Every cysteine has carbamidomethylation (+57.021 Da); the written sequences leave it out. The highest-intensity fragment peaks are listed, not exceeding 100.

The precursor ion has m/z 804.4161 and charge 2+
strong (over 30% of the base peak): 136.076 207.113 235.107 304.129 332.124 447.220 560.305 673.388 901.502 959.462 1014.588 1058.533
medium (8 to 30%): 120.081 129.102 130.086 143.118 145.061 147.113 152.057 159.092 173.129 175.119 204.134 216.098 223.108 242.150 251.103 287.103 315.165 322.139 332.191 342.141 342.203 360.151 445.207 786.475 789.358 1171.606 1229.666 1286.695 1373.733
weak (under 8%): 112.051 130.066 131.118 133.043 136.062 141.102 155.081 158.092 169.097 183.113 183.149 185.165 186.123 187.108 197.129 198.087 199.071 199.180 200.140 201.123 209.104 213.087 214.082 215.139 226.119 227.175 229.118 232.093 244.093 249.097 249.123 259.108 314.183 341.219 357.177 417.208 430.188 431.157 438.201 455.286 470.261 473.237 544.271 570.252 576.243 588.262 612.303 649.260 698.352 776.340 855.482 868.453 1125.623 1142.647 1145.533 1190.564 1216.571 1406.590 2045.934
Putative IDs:
* AYSGSQIDILIDQGK	0.99
Modifications: none; Chemical formula: C70H114N18O25; Explained intensity: 60%; Backbone bonds with an ion: 13 of 14; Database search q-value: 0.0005; Source protein: S-formylglutathione hydrolase (Esd, Q9R0P3); Residues: 210-224
Peak annotations:
y_1-H2O 129.102
y_1-NH3 130.086
immonium Y 136.076
internal-SG 145.061
y_1 147.113
y_2-H2O 186.123
y_2-NH3 187.108
internal-SQ-H2O 198.087
internal-IL-CO 199.180
internal-ID-CO 201.123
y_2 204.134
a_2 207.113
internal-SGS-H2O 214.082
internal-SQ 216.098
internal-YS-CO 223.108
internal-IL 227.175
internal-ID 229.118
internal-SGS 232.093
b_2 235.107
internal-QI 242.150
internal-DQ 244.093
internal-YS 251.103
b_3-H2O 304.129
y_3-H2O 314.183
y_3-NH3 315.165
b_3 322.139
y_3 332.191
internal-IDI 342.203
internal-QID 357.177
internal-SGSQ 360.151
y_4-NH3 430.188
y_4 447.220
internal-IDIL 455.286
internal-QIDI 470.261
y_5 560.305
b_6-H2O 576.243
y_6 673.388
y_7 786.475
y_8 901.502
y_9 1014.588
y_10-NH3 1125.623
y_10 1142.647
y_11 1229.666
y_12 1286.695
y_13 1373.733

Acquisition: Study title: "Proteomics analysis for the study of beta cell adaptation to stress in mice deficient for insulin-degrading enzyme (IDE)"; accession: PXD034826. The origin of the sample is Mus musculus. Conditions of this sample: strain: NOD; material: pancreatic islets. The peptides result from digestion with trypsin. Mass spectrometer used: timsTOF. Peaks come from MaxQuant's processed lists, in which most multiply charged fragments are given as 1+.